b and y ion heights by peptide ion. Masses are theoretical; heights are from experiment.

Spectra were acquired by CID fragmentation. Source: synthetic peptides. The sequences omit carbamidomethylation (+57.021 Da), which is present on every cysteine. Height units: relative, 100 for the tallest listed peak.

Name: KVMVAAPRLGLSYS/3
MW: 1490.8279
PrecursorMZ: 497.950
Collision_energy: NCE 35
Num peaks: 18
269.113 5 y2
300.681 2 b6^2
356.145 4 y3
427.257 6 b8^2
446.748 6 y8^2
458.280 2 b4
469.229 11 y4
482.267 5 y9^2
483.799 8 b9^2
512.310 5 b10^2
529.317 2 b5
568.852 20 b11^2
600.354 3 b6
612.368 28 b12^2
639.335 4 y6
682.374 2 y13^2
693.900 100 b13^2
892.489 2 y8

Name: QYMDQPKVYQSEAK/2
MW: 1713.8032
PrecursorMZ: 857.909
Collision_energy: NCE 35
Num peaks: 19
412.711 7 y7^2
423.170 14 b3
434.225 14 y4
525.285 7 y9^2
538.197 14 b4
562.283 7 y5
589.314 21 y10^2
641.300 14 b10^2
666.255 14 b5
712.348 29 y12^2
725.346 43 y6
749.338 7 b12^2
793.880 100 y13^2
824.415 21 y7
990.471 7 b8
1049.563 93 y9
1177.621 29 y10
1292.648 7 y11
1497.668 7 b12

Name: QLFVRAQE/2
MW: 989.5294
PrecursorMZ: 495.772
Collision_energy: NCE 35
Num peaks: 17
148.060 14 y1
242.150 22 b2
276.119 14 y2
301.666 4 y5^2
347.156 16 y3
358.216 9 b6^2
375.201 35 y6^2
389.218 15 b3
422.245 25 b7^2
431.743 2 y7^2
503.257 100 y4
602.326 41 y5
644.388 3 b5
715.425 6 b6
749.394 66 y6
843.484 5 b7
862.478 2 y7

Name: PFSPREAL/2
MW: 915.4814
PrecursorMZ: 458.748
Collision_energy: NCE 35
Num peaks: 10
245.128 35 b2
332.160 17 b3
357.682 2 b6^2
393.201 11 b7^2
410.222 1 y7^2
488.283 1 y4
585.314 31 b5
672.367 100 y6
785.394 3 b7
819.436 17 y7

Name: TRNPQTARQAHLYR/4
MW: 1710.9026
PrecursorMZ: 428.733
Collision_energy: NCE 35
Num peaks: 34
175.119 4 y1
226.137 7 y3^2
235.130 3 b4^2
258.156 5 b2
294.666 9 y4^2
299.159 5 b5^2
330.185 2 y5^2
338.182 27 y2
338.858 4 y8^3
349.683 2 b6^2
372.199 34 b3
375.535 1 b10^3
385.201 2 b7^2
394.214 2 y6^2
415.227 22 y10^3
421.222 20 b11^3
447.578 28 y11^3
451.266 59 y3
458.916 3 b12^3
463.252 4 b8^2
469.252 1 b4
472.265 4 y7^2
485.592 3 y12^3
507.783 20 y8^2
513.271 3 b13^3
527.281 10 b9^2
537.626 3 y13^3
558.307 100 y9^2
562.800 36 b10^2
588.325 5 y4
597.310 4 b5
622.336 16 y10^2
631.329 17 b11^2
670.863 2 y11^2

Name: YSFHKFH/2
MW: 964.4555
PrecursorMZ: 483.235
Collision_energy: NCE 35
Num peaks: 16
156.077 27 y1
251.103 13 b2
268.119 2 b4^2
284.653 23 y4^2
303.145 19 y2
358.187 100 y5^2
398.171 3 b3
401.703 68 y6^2
405.700 4 b6^2
431.240 36 y3
535.230 15 b4
568.299 51 y4
663.325 18 b5
715.367 32 y5
802.399 10 y6
810.393 40 b6

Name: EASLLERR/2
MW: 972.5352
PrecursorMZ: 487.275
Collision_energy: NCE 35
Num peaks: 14
175.119 34 y1
201.087 7 b2
288.119 7 b3
331.220 100 y2
343.719 7 y5^2
387.235 17 y6^2
400.219 3 b7^2
401.203 7 b4
422.754 100 y7^2
460.263 10 y3
514.287 10 b5
573.347 7 y4
643.330 24 b6
799.431 28 b7

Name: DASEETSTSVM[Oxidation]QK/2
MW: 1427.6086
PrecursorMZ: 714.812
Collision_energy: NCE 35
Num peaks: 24
274.103 3 b3
275.171 8 y2
398.697 2 y7^2
403.146 7 b4
422.207 100 y3
513.742 14 y9^2
521.275 36 y4
532.189 27 b5
578.264 8 y10^2
608.307 90 y5
621.780 49 y11^2
633.236 39 b6
657.298 5 y12^2
709.355 16 y6
796.387 69 y7
821.316 34 b8
897.435 76 y8
908.348 13 b9
1007.416 27 b10
1026.477 41 y9
1154.452 16 b11
1155.520 18 y10
1242.552 6 y11
1282.510 12 b12

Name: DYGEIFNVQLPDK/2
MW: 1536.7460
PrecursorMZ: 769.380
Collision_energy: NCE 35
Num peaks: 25
262.140 4 y2
279.098 7 b2
336.119 6 b3
350.205 2 y6^2
359.193 69 y3
465.162 28 b4
472.277 49 y4
537.303 1 y9^2
578.246 34 b5
600.335 43 y5
601.824 10 y10^2
630.335 14 y11^2
699.404 18 y6
711.867 4 y12^2
725.314 23 b6
813.446 38 y7
839.357 7 b7
938.425 33 b8
960.515 100 y8
1066.484 37 b9
1073.599 49 y9
1179.568 89 b10
1202.642 4 y10
1259.663 14 y11
1391.648 4 b12

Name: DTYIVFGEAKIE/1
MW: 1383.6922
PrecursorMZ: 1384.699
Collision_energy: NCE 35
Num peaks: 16
460.277 2 y4
493.229 3 b4
589.319 1 y5
592.298 5 b5
646.341 9 y6
739.366 6 b6
793.409 9 y7
796.388 3 b7
892.477 6 y8
925.430 12 b8
996.467 22 b9
1005.562 3 y9
1124.562 5 b10
1168.625 2 y10
1237.646 100 b11
1269.672 86 y11

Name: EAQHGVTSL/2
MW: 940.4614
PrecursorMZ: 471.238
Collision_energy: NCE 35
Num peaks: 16
201.087 13 b2
219.134 100 y2
311.651 2 b6^2
320.182 93 y3
362.175 4 b7^2
371.198 4 y7^2
405.691 49 b8^2
406.717 13 y8^2
419.250 1 y4
523.226 1 b5
613.330 5 y6
622.294 93 b6
723.342 67 b7
741.389 6 y7
810.374 27 b8
812.426 2 y8